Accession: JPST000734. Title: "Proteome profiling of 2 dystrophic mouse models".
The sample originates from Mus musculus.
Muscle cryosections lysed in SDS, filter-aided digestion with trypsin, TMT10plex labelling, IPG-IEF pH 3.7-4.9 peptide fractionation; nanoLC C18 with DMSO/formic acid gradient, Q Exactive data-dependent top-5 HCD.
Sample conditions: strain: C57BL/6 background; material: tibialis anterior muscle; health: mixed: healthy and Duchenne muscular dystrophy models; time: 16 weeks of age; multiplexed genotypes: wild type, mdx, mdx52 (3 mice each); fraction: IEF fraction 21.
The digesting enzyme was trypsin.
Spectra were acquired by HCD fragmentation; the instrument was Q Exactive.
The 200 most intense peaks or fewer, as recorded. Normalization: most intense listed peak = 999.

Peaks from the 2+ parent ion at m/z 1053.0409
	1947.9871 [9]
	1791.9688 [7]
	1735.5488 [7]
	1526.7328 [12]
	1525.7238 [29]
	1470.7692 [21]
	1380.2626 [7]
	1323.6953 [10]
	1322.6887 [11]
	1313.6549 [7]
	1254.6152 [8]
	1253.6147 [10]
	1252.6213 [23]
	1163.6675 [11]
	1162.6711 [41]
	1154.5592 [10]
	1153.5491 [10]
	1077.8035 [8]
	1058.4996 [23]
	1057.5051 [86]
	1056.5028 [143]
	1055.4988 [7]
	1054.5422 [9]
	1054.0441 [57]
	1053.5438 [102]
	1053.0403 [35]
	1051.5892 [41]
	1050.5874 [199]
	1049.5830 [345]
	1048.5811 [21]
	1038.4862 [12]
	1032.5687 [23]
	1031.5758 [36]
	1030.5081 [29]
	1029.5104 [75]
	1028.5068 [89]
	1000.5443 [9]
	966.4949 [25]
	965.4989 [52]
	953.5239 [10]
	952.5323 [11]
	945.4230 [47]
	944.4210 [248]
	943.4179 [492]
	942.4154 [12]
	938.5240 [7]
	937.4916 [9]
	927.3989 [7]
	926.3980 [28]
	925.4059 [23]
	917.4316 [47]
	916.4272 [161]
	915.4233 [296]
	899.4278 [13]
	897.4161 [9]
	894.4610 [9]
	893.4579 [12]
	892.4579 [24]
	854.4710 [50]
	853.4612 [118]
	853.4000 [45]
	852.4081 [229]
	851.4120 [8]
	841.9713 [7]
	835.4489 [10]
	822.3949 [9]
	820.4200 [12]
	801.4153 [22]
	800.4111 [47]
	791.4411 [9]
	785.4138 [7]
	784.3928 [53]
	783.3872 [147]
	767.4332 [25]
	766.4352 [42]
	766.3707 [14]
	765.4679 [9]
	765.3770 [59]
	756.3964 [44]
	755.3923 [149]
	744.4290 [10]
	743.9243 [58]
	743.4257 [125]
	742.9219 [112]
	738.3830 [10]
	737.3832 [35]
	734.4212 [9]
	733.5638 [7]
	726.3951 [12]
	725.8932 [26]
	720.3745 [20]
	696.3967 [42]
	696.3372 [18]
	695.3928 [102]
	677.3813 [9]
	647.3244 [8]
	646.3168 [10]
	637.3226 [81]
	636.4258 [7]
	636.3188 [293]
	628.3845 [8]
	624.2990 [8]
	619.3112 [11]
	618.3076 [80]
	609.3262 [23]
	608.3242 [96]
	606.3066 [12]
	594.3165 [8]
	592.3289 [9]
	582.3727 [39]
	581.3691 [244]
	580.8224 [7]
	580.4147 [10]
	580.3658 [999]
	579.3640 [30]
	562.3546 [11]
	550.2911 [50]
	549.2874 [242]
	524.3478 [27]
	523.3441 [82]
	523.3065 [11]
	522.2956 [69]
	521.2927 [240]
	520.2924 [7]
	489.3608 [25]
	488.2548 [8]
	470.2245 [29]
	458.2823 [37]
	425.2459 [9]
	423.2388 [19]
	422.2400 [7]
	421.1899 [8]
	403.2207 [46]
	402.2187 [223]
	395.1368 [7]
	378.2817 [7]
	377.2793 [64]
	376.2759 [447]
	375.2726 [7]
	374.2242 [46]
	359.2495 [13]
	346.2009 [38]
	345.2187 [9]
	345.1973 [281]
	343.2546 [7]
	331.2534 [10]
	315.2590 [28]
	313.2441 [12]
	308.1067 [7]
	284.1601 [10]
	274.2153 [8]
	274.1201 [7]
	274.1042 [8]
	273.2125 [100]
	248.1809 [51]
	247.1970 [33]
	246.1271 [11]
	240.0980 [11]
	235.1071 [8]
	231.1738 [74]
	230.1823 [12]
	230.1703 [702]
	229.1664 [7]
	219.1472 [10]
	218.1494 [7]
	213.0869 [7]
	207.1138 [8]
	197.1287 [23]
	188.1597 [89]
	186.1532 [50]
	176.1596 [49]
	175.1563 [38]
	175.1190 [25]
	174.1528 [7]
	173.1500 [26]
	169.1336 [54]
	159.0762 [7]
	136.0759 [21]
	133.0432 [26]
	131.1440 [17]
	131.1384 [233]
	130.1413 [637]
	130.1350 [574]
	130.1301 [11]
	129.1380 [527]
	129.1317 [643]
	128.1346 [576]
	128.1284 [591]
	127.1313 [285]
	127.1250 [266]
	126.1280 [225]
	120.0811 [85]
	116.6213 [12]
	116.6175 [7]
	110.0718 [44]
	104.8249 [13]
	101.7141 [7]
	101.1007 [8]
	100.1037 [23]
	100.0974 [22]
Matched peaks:
376.2759	y1 +K(+229.16)
523.3441	y2 +F
580.3658	y3 +G
695.3928	y4 +D
766.4352	y5 +A
853.4612	y6 +S
952.5323	y7 +V
1049.5830	y8 +P
1162.6711	y9 +I
1322.6887	y10 +C(+57.02)
345.1973	b1 +(+229.16)-D
402.2187	b2 +G
549.2874	b3 +F
636.3188	b4 +S
783.3872	b5 +F
943.4179	b6 +C(+57.02)
1056.5028	b7 +I
1153.5491	b8 +P
1252.6213	b9 +V
1525.7238	b12 +SAD
359.2495	y1-NH3
562.3546	y3-H2O
677.3813	y4-H2O
835.4489	y6-H2O
1031.5758	y8-H2O
618.3076	b4-H2O
765.3770	b5-H2O
925.4059	b6-H2O
1038.4862	b7-H2O
374.2242	a2
521.2927	a3
608.3242	a4
755.3923	a5
915.4233	a6
1028.5068	a7
1053.0403	precursor 2+
159.0762	int SA
169.1336	int PV-CO
197.1287	int PV
207.1138	int FS-CO
235.1071	int FS
246.1271	int C(+57.02)I-CO
274.1042	int SAD
274.1201	int C(+57.02)I
284.1601	int PVS
308.1067	int FC(+57.02)
395.1368	int SFC(+57.02)
421.1899	int FC(+57.02)I
470.2245	int PVSAD
120.0811	imm. F
133.0432	imm. C(cam)
230.1703	tag ion
126.1280	reporter ion
127.1250	reporter ion
127.1313	reporter ion
128.1284	reporter ion
128.1346	reporter ion
129.1317	reporter ion
129.1380	reporter ion
130.1301	reporter ion
130.1350	reporter ion
130.1413	reporter ion
131.1384	reporter ion
131.1440	reporter ion
231.1738	tag ion iso1
346.2009	b1 iso1
377.2793	y1 iso1
378.2817	y1 iso2
403.2207	b2 iso1
522.2956	a3 iso1
524.3478	y2 iso1
550.2911	b3 iso1
581.3691	y3 iso1
582.3727	y3 iso2
609.3262	a4 iso1
619.3112	b4-H2O iso1
637.3226	b4 iso1
696.3967	y4 iso1
756.3964	a5 iso1
767.4332	y5 iso1
784.3928	b5 iso1
854.4710	y6 iso1
916.4272	a6 iso1
917.4316	a6 iso2
944.4210	b6 iso1
945.4230	b6 iso2
1029.5104	a7 iso1
1030.5081	a7 iso2
1050.5874	y8 iso1
1051.5892	y8 iso2
1057.5051	b7 iso1
1058.4996	b7 iso2
1154.5592	b8 iso1
1163.6675	y9 iso1
1253.6147	b9 iso1
1254.6152	b9 iso2
1323.6953	y10 iso1
1526.7328	b12 iso1
Hits:
#1 (+229.16)-DGFSFC(+57.02)IPVSADGFK(+229.16) - 99%
Mods: a TMT 6/10/11-plex tag on the N-terminus, carbamidomethylation on C6 and a TMT 6/10/11-plex tag on K15; Elemental formula: C91[13C]8H147N19[15N]2O27S; Mass error: -1.5 ppm; Cleavages seen: 14 of 14; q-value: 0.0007; Source protein: E3 SUMO-protein ligase RanBP2 (Ranbp2, Q9ERU9); Position in protein: 1722-1736; Species: Mus musculus; Neutral mass: 2104.067 Da